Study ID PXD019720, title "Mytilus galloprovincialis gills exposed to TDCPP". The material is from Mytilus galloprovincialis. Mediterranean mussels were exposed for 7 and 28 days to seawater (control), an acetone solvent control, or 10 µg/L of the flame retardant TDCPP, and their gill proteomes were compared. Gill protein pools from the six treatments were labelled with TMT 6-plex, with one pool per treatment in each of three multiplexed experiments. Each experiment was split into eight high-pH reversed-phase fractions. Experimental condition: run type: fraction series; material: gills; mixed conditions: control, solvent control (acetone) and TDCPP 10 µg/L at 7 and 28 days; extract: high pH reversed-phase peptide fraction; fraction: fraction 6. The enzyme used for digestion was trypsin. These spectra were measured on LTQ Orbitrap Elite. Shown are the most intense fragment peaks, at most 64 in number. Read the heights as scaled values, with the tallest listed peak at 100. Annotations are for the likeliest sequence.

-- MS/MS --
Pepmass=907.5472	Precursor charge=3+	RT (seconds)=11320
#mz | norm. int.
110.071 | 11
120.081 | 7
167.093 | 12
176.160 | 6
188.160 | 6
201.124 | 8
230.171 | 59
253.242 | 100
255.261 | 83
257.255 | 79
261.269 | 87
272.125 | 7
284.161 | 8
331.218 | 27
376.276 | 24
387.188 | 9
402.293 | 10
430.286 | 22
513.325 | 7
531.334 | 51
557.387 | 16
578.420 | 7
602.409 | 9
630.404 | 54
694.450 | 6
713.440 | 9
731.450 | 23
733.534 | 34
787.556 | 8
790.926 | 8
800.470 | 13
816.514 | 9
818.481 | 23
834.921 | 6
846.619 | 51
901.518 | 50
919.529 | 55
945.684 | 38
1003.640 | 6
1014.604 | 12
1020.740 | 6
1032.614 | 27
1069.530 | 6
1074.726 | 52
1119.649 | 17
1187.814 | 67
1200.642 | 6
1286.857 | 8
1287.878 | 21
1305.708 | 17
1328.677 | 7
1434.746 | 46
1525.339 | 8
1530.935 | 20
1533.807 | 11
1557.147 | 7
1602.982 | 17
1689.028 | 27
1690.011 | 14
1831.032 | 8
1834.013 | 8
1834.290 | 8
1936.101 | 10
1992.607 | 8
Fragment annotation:
376.276  y1 +K(tmt)
733.534  y2 +K(tmt)
846.619  y3 +L
945.684  y4 +V
1074.726  y5 +E
1187.814  y6 +L
1530.935  y9 +DEV
1689.028  y11 +SA
331.218  b1 +(tmt)-T
430.286  b2 +V
531.334  b3 +T
630.404  b4 +V
731.450  b5 +T
818.481  b6 +S
919.529  b7 +T
1032.614  b8 +L
1119.649  b9 +S
1305.708  b11 +AD
1434.746  b12 +E
1533.807  b13 +V
513.325  b3-H2O
713.440  b5-H2O
800.470  b6-H2O
901.518  b7-H2O
1014.604  b8-H2O
402.293  a2
602.409  a4
201.124  internal VT
387.188  internal LSAD
230.171  whole tag
Top hit: (tmt)-TVTVTSTLSADEVLEVLK(tmt)K(tmt)
Estimated confidence: very high, 99%
Modifications: a TMT 6/10/11-plex tag on the N-terminus, a TMT 6/10/11-plex tag on K18 and a TMT 6/10/11-plex tag on K19
Calculated monoisotopic mass: 2719.6191 Da
Error: +0.2 ppm
Intensity explained: 59%
Cleavages seen: 18 of 18
Precursor neutral mass: 2719.620 Da
Residues whose order the peaks leave open: none